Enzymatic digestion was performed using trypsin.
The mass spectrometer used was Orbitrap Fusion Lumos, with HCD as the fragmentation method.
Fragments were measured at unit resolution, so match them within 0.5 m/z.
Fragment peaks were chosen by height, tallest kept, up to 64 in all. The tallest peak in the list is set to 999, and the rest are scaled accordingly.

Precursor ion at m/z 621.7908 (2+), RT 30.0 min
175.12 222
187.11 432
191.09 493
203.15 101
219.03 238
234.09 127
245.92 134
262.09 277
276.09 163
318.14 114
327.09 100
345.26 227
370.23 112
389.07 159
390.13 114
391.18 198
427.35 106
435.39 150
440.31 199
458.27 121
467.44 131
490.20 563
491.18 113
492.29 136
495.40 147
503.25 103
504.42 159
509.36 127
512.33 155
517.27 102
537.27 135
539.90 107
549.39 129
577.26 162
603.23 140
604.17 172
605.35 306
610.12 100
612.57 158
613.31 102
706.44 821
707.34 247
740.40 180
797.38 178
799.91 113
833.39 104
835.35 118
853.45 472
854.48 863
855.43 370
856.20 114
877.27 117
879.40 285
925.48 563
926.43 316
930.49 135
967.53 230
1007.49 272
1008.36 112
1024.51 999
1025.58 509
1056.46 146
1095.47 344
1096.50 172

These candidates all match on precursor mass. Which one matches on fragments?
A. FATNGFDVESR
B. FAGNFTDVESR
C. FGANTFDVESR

Answer: B

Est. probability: 99%
Peak identities:
  175.12 y1
  262.09 y2
  391.18 y3
  490.20 y4
  605.35 y5
  706.44 y6
  853.45 y7
  427.35 y7^2+
  967.53 y8
  1024.51 y9
  1095.47 y10
  219.03 b2
  276.09 b3
  537.27 b5
  1007.49 y9-NH3
  191.09 a2
  835.35 b8-NH3 or y7-H2O
  491.18 y4 M+1
  707.34 y6 M+1
  1008.36 y9-NH3 M+1
  1025.58 y9 M+1
  1096.50 y10 M+1